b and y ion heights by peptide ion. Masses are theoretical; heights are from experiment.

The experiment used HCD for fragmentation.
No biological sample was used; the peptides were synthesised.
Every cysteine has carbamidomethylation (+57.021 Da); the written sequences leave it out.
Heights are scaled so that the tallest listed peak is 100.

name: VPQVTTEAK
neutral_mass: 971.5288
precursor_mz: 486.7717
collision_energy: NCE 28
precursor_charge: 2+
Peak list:
437.237, 100.00 <y8^2>; 218.150, 9.00 <y2>; 776.415, 6.00 <y7>;
197.128, 5.00 <b2>; 648.356, 5.00 <y6>; 325.187, 4.00 <b3>;
549.288, 4.00 <y5>; 873.468, 3.00 <y8>; 147.113, 2.00 <y1>;
388.711, 1.00 <y7^2>; 424.255, 1.00 <b4>; 448.240, 1.00 <y4>
//

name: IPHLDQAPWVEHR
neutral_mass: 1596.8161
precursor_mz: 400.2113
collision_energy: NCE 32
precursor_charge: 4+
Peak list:
540.289, 100.00 <y4>; 312.178, 75.98 <y2>; 726.368, 74.02 <y5>;
823.421, 60.01 <y6>; 441.220, 58.01 <y3>; 412.214, 49.00 <y6^2>;
175.119, 39.99 <y1>; 463.234, 36.01 <y11^3>; 348.203, 13.00 <b3>;
704.373, 8.00 <b6>; 775.410, 8.00 <b7>; 270.648, 7.00 <y4^2>;
363.688, 6.00 <y5^2>; 576.314, 6.00 <b5>; 156.593, 5.00 <y2^2>;
275.145, 5.00 <y6^3>; 894.458, 4.00 <y7>; 352.690, 3.00 <b6^2>;
211.144, 2.00 <b2>; 447.733, 2.00 <y7^2>; 461.287, 2.00 <b4>;
495.585, 2.00 <y12^3>; 694.347, 2.00 <y11^2>; 288.661, 1.00 <b5^2>;
569.275, 1.00 <y9^2>; 1022.517, 1.00 <y8>
//

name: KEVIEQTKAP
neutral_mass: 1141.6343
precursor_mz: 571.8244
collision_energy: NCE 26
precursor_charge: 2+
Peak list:
514.293, 100.00 <b9^2>; 116.071, 26.00 <y1>; 187.108, 23.00 <y2>;
956.541, 20.00 <b8>; 1027.578, 14.00 <b9>; 478.774, 10.00 <b8^2>;
828.446, 9.00 <b7>; 357.213, 4.00 <b3>; 470.297, 4.00 <b4>;
599.340, 4.00 <b5>; 727.398, 4.00 <b6>; 885.504, 4.00 <y8>;
1014.547, 4.00 <y9>; 258.145, 3.00 <b2>; 673.352, 3.00 <y6>;
786.436, 3.00 <y7>; 315.203, 2.00 <y3>; 416.250, 2.00 <y4>
//

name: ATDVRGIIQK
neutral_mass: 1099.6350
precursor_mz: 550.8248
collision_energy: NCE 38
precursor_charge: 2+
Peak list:
713.394, 100.00 <b7>; 826.478, 77.98 <b8>; 147.113, 43.99 <y1>;
954.537, 26.00 <b9>; 407.269, 25.00 <y7^2>; 600.310, 22.00 <b6>;
928.557, 17.00 <y8>; 543.289, 14.00 <b5>; 275.171, 13.00 <y2>;
173.092, 11.00 <b2>; 288.119, 8.00 <b3>; 813.531, 8.00 <y7>;
515.306, 7.00 <y9^2>; 388.255, 6.00 <y3>; 558.361, 4.00 <y5>;
1029.605, 4.00 <y9>; 357.201, 3.00 <b7^2>; 387.187, 3.00 <b4>;
464.782, 2.00 <y8^2>
//

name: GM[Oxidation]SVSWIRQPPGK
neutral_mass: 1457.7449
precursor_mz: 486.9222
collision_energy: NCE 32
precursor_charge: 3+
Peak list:
627.851, 100.00 <y11^2>; 534.801, 71.00 <y9^2>; 398.240, 40.99 <y4>;
584.335, 27.00 <y10^2>; 1068.595, 27.00 <y9>; 205.064, 23.00 <b2>;
147.113, 16.00 <y1>; 491.285, 15.00 <y8^2>; 682.399, 14.00 <y6>;
795.484, 14.00 <y7>; 301.187, 13.00 <y3>; 526.298, 7.00 <y5>;
981.563, 7.00 <y8>; 292.096, 6.00 <b3>; 204.134, 3.00 <y2>;
341.703, 1.00 <y6^2>
//

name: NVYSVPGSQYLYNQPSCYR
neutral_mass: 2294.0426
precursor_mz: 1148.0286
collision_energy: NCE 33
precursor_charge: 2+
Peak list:
214.119, 100.00 <b2>; 1732.775, 66.99 <y14>; 682.298, 64.99 <y5>;
866.891, 52.00 <y14^2>; 377.182, 38.99 <b3>; 924.399, 37.99 <y7>;
1087.463, 37.99 <y8>; 1200.547, 29.00 <y9>; 464.214, 21.00 <b4>;
1363.610, 17.00 <y10>; 810.356, 16.00 <y6>; 175.119, 10.00 <y1>;
1491.669, 6.00 <y11>; 498.213, 4.00 <y3>; 916.425, 4.00 <y15^2>;
1635.722, 3.00 <y13>
//

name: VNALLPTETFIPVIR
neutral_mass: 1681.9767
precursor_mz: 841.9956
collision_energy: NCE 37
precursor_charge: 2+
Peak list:
1172.667, 100.00 <y10>; 285.156, 64.01 <b3>; 214.119, 36.01 <b2>;
484.324, 18.01 <y4>; 845.524, 14.00 <y7>; 1285.751, 13.00 <y11>;
398.240, 11.00 <b4>; 175.119, 8.00 <y1>; 1075.615, 6.00 <y9>;
744.477, 5.00 <y6>; 974.567, 5.00 <y8>; 597.408, 4.00 <y5>;
1398.836, 3.00 <y12>; 288.203, 2.00 <y2>; 511.324, 1.00 <b5>;
586.837, 1.00 <y10^2>
//

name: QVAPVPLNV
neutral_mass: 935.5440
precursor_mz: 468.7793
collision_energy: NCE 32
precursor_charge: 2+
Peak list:
495.293, 100.00 <b5>; 232.129, 46.00 <y2>; 299.171, 36.01 <b3>;
118.086, 34.01 <y1>; 228.134, 25.00 <b2>; 442.266, 21.00 <y4>;
396.224, 16.00 <b4>; 705.429, 7.00 <b7>; 819.472, 6.00 <b8>;
592.345, 5.00 <b6>
//